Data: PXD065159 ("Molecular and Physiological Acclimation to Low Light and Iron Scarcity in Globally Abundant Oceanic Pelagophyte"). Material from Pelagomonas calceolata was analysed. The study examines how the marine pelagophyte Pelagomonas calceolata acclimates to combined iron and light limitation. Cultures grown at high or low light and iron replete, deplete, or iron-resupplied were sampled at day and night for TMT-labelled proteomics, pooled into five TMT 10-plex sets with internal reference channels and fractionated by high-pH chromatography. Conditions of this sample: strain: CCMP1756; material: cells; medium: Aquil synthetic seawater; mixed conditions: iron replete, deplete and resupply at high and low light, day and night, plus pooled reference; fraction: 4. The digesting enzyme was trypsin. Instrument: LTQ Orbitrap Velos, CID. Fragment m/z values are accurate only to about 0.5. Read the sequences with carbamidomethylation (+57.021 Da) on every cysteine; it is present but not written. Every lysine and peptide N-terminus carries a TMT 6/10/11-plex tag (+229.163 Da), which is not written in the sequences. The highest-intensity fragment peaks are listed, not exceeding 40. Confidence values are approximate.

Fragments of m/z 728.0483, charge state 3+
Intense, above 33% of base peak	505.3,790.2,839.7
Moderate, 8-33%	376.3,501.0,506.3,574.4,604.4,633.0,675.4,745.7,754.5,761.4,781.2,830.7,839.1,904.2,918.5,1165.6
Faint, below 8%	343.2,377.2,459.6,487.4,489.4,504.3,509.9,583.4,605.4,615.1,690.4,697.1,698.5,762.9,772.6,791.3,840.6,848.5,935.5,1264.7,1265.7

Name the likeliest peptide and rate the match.
1. ISEMASSTEVQDAVEK: very high

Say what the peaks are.
m/z 790.2: b13²⁺
m/z 839.7: b14²⁺
m/z 505.3: y2
m/z 376.3: y1
m/z 604.4: y3
m/z 633.0: b10²⁺
m/z 754.5: b12²⁺
m/z 904.2: b15²⁺
m/z 506.3: y2 iso1
m/z 761.4: b5
m/z 745.7: b12-H2O²⁺
m/z 918.5: y6
m/z 675.4: y4
m/z 1165.6: b9
m/z 830.7: b14-H2O²⁺
m/z 1264.7: b10
m/z 848.5: b6
m/z 583.4: b9²⁺
m/z 487.4: y2-H2O
m/z 605.4: y3 iso1
m/z 697.1: b11²⁺
m/z 935.5: b7
m/z 690.4: b4
m/z 377.2: y1 iso1
m/z 343.2: b1
m/z 1265.7: b10 iso1